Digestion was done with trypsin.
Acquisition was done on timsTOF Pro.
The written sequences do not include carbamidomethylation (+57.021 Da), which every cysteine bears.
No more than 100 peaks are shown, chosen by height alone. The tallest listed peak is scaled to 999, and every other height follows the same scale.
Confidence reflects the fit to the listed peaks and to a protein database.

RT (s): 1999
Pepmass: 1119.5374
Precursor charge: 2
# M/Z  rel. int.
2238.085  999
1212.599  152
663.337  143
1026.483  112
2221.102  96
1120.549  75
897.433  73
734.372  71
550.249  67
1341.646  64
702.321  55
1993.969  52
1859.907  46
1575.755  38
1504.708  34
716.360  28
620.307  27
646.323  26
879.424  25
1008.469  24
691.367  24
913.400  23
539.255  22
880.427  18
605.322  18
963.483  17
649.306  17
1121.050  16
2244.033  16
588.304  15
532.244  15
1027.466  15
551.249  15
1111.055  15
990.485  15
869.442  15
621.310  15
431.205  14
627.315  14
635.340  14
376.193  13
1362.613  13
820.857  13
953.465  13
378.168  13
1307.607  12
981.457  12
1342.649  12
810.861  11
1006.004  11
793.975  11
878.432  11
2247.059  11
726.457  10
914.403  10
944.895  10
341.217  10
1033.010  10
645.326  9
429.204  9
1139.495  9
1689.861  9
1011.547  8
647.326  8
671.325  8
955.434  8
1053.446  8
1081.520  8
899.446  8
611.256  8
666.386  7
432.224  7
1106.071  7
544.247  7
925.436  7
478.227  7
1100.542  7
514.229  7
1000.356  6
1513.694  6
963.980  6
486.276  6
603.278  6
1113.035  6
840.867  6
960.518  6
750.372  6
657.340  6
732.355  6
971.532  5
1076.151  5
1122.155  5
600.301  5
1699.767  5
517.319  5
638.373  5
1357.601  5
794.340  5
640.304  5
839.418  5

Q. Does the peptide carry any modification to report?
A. Modifications to report: none.

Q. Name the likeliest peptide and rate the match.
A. EFTTAIAYEPSNVIYYSNR
How sure: almost certain

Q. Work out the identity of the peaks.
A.
2238.085,p
1212.599,y10
663.337,b6
1026.483,b9
897.433,b8
734.372,b7
550.249,b5
1341.646,y11
702.321,y5
1575.755,y13
1504.708,y12
716.360,b7-18
879.424,b8-18
1008.469,b9-18
539.255,y4
880.427,b8-18 M+1
532.244,b5-18
551.249,b5 M+1
869.442,a8
635.340,a6
376.193,y3
378.168,b3
1342.649,y11 M+1
645.326,b6-18
671.325,y11^2+